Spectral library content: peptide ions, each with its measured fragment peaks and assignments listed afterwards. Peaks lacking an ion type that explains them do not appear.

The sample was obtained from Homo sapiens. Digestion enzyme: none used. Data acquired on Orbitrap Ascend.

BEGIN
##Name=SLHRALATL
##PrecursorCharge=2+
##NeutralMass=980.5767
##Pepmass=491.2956
| Peak | m/z | intensidade | atribuição |
| ----- | ----- | ----- | ----- |
| 1 | 110.071 | 12.3 | H immonium |
| 2 | 132.102 | 16.6 | y1 |
| 3 | 173.129 | 35.0 | a2 |
| 4 | 215.139 | 11.2 | y2-H2O |
| 5 | 233.150 | 34.7 | y2 |
| 6 | 339.706 | 13.9 | b6²⁺ |
| 7 | 382.232 | 17.1 | y7-H2O²⁺ |
| 8 | 416.743 | 12.9 | b8-H2O²⁺ |
| 9 | 644.411 | 15.5 | y6 |
| 10 | 678.405 | 24.5 | b6 |
| 11 | 721.448 | 15.2 | a7 |
| 12 | 749.445 | 100.0 | b7 |
| 13 | 781.466 | 85.7 | y7 |
| 14 | 822.496 | 10.6 | a8 |
| 15 | 832.481 | 28.4 | b8-H2O |
| 16 | 850.490 | 39.8 | b8 |
END
Posterior probability: 0.99

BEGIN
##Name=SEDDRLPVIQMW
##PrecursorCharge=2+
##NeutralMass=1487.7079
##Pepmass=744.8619
| Peak | m/z | intensidade | atribuição |
| ----- | ----- | ----- | ----- |
| 1 | 159.092 | 6.2 | W immonium |
| 2 | 205.097 | 23.8 | y1 |
| 3 | 232.112 | 3.3 | QM-CO internal |
| 4 | 242.150 | 6.6 | IQ internal |
| 5 | 260.106 | 4.2 | QM internal |
| 6 | 336.138 | 33.8 | y2 |
| 7 | 446.185 | 9.9 | y3-H2O |
| 8 | 456.725 | 3.3 | b8²⁺ |
| 9 | 464.197 | 3.6 | y3 |
| 10 | 513.267 | 8.2 | b9²⁺ |
| 11 | 577.299 | 9.0 | b10²⁺ |
| 12 | 603.235 | 10.0 | b5 |
| 13 | 642.818 | 5.5 | b11²⁺ |
| 14 | 688.328 | 4.2 | a6 |
| 15 | 716.322 | 16.7 | b6 |
| 16 | 773.405 | 3.6 | y6 |
| 17 | 884.449 | 12.4 | a8 |
| 18 | 912.443 | 73.8 | b8 |
| 19 | 997.529 | 24.2 | a9 |
| 20 | 1025.528 | 75.5 | b9 |
| 21 | 1125.589 | 14.3 | a10 |
| 22 | 1135.575 | 7.7 | b10-H2O |
| 23 | 1153.585 | 100.0 | b10 |
| 24 | 1256.629 | 15.2 | a11 |
| 25 | 1284.625 | 34.5 | b11 |
END
Posterior probability: 0.99

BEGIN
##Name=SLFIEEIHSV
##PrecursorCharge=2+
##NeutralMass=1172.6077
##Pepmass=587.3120
| Peak | m/z | intensidade | atribuição |
| ----- | ----- | ----- | ----- |
| 1 | 120.081 | 97.4 | F immonium |
| 2 | 173.129 | 100.0 | a2 |
| 3 | 201.124 | 32.5 | b2 |
| 4 | 233.165 | 45.7 | LF-CO internal |
| 5 | 261.159 | 12.6 | LF internal |
| 6 | 342.177 | 37.4 | y3 |
| 7 | 348.191 | 25.1 | b3 |
| 8 | 584.304 | 13.7 | y5 |
| 9 | 695.334 | 21.3 | y6-H2O |
| 10 | 713.346 | 87.9 | y6 |
| 11 | 826.433 | 61.9 | y7 |
| 12 | 973.501 | 96.4 | y8 |
END
Posterior probability: 0.99